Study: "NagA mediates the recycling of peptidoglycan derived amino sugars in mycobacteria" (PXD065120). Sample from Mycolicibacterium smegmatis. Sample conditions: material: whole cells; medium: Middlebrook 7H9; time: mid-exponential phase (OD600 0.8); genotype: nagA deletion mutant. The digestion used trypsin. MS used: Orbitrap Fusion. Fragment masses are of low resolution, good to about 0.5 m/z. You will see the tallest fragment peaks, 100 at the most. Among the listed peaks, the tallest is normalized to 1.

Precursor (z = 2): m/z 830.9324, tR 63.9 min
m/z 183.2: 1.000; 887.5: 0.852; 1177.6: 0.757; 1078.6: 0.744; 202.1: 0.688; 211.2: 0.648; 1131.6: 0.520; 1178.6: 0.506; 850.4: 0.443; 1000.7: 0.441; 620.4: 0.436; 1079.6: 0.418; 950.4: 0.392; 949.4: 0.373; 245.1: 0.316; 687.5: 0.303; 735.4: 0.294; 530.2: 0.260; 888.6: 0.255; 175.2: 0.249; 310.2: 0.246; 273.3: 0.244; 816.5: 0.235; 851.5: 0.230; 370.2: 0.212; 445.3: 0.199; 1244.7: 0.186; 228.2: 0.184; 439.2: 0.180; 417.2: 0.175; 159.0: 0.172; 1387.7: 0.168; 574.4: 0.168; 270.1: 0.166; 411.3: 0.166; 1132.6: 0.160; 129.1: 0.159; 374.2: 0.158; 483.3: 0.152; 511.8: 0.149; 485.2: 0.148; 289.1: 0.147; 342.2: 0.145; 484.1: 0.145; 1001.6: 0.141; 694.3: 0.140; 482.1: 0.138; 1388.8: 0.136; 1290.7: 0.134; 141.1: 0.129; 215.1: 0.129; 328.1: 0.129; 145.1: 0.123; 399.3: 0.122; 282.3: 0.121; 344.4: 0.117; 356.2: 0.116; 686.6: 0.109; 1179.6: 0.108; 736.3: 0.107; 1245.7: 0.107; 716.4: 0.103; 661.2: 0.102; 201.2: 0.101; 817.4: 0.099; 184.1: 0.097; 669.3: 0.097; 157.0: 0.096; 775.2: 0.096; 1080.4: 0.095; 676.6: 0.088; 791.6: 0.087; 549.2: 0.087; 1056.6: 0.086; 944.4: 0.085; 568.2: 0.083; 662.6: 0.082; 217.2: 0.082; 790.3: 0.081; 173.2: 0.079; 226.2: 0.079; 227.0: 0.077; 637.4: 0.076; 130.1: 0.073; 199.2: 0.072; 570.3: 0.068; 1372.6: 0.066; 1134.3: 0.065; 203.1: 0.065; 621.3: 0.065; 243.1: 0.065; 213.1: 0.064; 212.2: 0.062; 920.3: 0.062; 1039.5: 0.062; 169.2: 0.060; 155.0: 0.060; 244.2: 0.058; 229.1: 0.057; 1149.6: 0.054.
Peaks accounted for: 175.2 -> y1, 374.2 -> y3, 445.3 -> y4, 574.4 -> y5, 816.5 -> y7, 887.5 -> y8, 1000.7 -> y9, 1131.6 -> y10, 1244.7 -> y11, 159.0 -> b2, 417.2 -> b4, 530.2 -> b5, 157.0 -> y1-H2O, 356.2 -> y3-H2O, 141.1 -> b2-H2O, 270.1 -> b3-H2O, 687.5 -> y6 or y12²⁺, 817.4 -> y7 M+1, 888.6 -> y8 M+1, 1001.6 -> y9 M+1, 1132.6 -> y10 M+1, 1245.7 -> y11 M+1
Potential peptides:
1) ASEELMIAEIEAAKR [firm, 99%]
Mods: none
Elemental formula: C70H121N19O25S
Bonds covered: 10 of 14
Taxon: Mycolicibacterium smegmatis
Neutral mass: 1659.850 Da